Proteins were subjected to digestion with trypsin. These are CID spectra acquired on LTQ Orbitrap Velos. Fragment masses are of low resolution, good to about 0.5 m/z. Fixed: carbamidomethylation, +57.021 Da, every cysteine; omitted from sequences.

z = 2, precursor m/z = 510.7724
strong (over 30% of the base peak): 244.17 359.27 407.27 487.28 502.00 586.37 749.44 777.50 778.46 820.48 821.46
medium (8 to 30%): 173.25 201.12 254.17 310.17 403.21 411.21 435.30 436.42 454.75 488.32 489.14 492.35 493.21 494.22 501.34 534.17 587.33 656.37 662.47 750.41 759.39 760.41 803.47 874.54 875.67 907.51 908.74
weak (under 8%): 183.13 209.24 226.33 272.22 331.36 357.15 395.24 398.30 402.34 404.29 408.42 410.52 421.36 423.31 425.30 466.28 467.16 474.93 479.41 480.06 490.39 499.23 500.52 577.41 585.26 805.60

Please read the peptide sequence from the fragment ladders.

Neutral mass 1019.530 Da (precursor m/z 510.7724, 2+).

In the y series, reading runs from the C-terminus and begins at water plus a proton (19.018):
y 359.27: +340.25 = an unresolved gap
y 487.28: +128.01 = K/Q
y 586.37: +99.09 = V
y 749.44: +163.07 = Y
y 820.48: +71.04 = A
y 907.51: +87.03 = S
Interval from the last y ion to the full peptide (MH+): 113.03 = L/I

The b ladder begins at 1.007 (a proton) and is read from the N-terminus:
b2 201.12: +200.11 = a mass that would fit A + E, or L/I + S, or T + V
b3 272.22: +71.10 = A
b4 435.30: +163.08 = Y
b6 662.47: +227.17 = a mass that would fit A + R, or K/Q + V, or L/I + N
b7 777.50: +115.03 = D
b8 874.54: +97.04 = P
Between the last b ion and the whole peptide (MH+ - H2O): 127.99 = K/Q

The matching peptide is LSAYVQDPK; 1019.529 Da is its calculated mass. The ladders do not distinguish L from I or K from Q.

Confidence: 99%
Assigned peaks:
* 173.25 = a2
* 183.13 = b2-H2O
* 201.12 = b2
* 244.17 = y2 or a3
* 254.17 = b3-H2O
* 272.22 = b3
* 359.27 = y3
* 435.30 = b4
* 436.42 = b4 M+1
* 487.28 = y4
* 488.32 = y4 M+1
* 502.00 = parent-H2O++
* 586.37 = y5
* 587.33 = y5 M+1
* 662.47 = b6
* 749.44 = y6
* 750.41 = y6 M+1
* 759.39 = b7-H2O
* 777.50 = b7
* 778.46 = b7 M+1
* 803.47 = y7-NH3
* 820.48 = y7
* 821.46 = y7 M+1
* 874.54 = b8
* 875.67 = b8 M+1
* 907.51 = y8